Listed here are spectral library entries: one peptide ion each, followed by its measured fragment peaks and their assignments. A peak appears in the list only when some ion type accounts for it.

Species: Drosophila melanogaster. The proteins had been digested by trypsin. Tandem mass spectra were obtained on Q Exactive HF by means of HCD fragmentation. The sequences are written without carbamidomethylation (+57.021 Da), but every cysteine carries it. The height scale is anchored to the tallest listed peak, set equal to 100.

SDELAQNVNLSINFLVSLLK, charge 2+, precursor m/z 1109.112
#1 200.102 10.8 (internal AQ)
#2 201.123 18.6 (internal LS)
#3 203.066 35.8 (b2)
#4 332.109 75.9 (b3)
#5 445.192 41.7 (b4)
#6 460.312 56.9 (y4)
#7 516.230 37.5 (b5)
#8 559.384 21.5 (y5)
#9 672.466 11.7 (y6)
#10 933.579 22.7 (y8)
#11 1046.670 11.3 (y9)
#12 1133.692 93.6 (y10)
#13 1246.786 48.5 (y11)
#14 1360.818 100.0 (y12)
#15 1459.875 17.2 (y13)
#16 1460.886 20.0 (y13 isotope)
#17 1573.920 44.8 (y14)
#18 1702.000 14.0 (y15)
Certainty: 0.99

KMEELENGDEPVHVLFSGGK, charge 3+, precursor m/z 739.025
#1 204.134 20.5 (y2)
#2 215.139 34.6 (internal EL-CO)
#3 243.134 49.2 (internal EL)
#4 259.093 34.0 (internal EE)
#5 260.142 19.8 (b2)
#6 261.090 14.3 (internal ME)
#7 261.155 43.2 (y3)
#8 348.190 66.3 (y4)
#9 372.175 18.9 (b6-NH3++)
#10 390.133 16.2 (internal MEE)
#11 422.737 83.4 (y8++)
#12 495.258 63.2 (y5)
#13 520.797 58.5 (y10++)
#14 576.315 70.9 (y11-H2O++)
#15 608.346 100.0 (y6)
#16 631.316 15.3 (b5)
#17 690.376 47.3 (y7-NH3)
#18 707.407 95.8 (y7)
#19 733.357 20.5 (parent-NH3+++)
#20 754.840 15.2 (b13++)
#21 844.479 88.0 (y8)
#22 1040.595 78.3 (y10)
#23 1046.445 56.7 (b9)
#24 1158.459 13.7 (b10-NH3)
#25 1175.482 82.6 (b10)
#26 1371.600 37.8 (b12)
Certainty: 0.99

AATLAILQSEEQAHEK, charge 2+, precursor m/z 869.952
#1 143.081 6.5 (b2)
#2 185.129 8.6 (internal LA)
#3 187.144 9.0 (internal TL-CO)
#4 215.139 8.2 (internal TL)
#5 226.119 31.8 (b3-H2O)
#6 244.129 37.3 (b3)
#7 258.144 7.1 (y2-H2O)
#8 267.109 7.0 (internal HE)
#9 268.165 12.2 (internal ATL-H2O)
#10 276.158 6.2 (y2)
#11 286.176 15.9 (internal ATL)
#12 298.211 9.5 (internal LAI)
#13 329.219 10.0 (a4)
#14 339.203 33.7 (b4-H2O)
#15 357.213 32.8 (b4)
#16 399.260 5.4 (internal TLAI)
#17 400.256 16.6 (a5)
#18 410.239 54.5 (b5-H2O)
#19 413.214 29.5 (y3)
#20 428.251 62.3 (b5)
#21 484.252 17.3 (y4)
#22 513.342 7.3 (a6)
#23 523.325 32.0 (b6-H2O)
#24 541.335 26.0 (b6)
#25 612.309 12.4 (y5)
#26 636.409 8.4 (b7-H2O)
#27 654.419 5.6 (b7)
#28 741.354 13.8 (y6)
#29 957.428 62.4 (y8)
#30 1067.476 17.2 (y9-H2O)
#31 1068.462 40.2 (y9-NH3)
#32 1085.485 39.4 (y9)
#33 1180.561 6.5 (y10-H2O)
#34 1198.572 100.0 (y10)
#35 1293.644 5.6 (y11-H2O)
#36 1294.640 6.8 (y11-NH3)
#37 1311.657 56.8 (y11)
#38 1365.666 5.2 (y12-NH3)
#39 1382.694 38.3 (y12)
Certainty: 0.99